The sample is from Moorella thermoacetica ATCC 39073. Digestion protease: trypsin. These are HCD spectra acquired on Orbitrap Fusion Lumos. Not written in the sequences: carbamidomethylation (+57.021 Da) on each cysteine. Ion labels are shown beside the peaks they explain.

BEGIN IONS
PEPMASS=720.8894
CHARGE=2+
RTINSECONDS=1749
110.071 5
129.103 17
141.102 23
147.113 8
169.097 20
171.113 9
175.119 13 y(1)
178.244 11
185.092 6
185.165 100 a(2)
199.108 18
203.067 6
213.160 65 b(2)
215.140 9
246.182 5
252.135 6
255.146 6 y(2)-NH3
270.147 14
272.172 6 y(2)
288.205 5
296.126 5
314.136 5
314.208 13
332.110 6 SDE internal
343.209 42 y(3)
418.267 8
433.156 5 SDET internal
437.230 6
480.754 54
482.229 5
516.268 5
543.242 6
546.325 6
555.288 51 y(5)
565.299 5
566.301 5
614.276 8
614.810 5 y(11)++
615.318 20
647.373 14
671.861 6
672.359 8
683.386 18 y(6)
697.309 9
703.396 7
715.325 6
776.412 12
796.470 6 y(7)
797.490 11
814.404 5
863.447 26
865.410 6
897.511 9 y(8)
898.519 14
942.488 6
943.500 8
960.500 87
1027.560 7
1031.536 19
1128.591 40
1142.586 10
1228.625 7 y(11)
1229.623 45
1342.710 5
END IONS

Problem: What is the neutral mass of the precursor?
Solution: Take the m/z, subtract 1.00728, multiply what remains by 2, and you get 1439.764 Da.

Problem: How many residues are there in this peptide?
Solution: Its length is 13 residues.

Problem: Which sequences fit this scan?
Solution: VLSDETLKPDAPR (0.99)
Another precursor seems to contribute: VITPAPSETQATVK (2+), giving y(1) = 147.113, y(2) = 246.182, b(3) = 314.208, y(4) = 418.267, y(5) = 546.325, y(6) = 647.373, y(7) = 776.412, y(8) = 863.447, y(9) = 960.500, y(10) = 1031.536, y(11) = 1128.591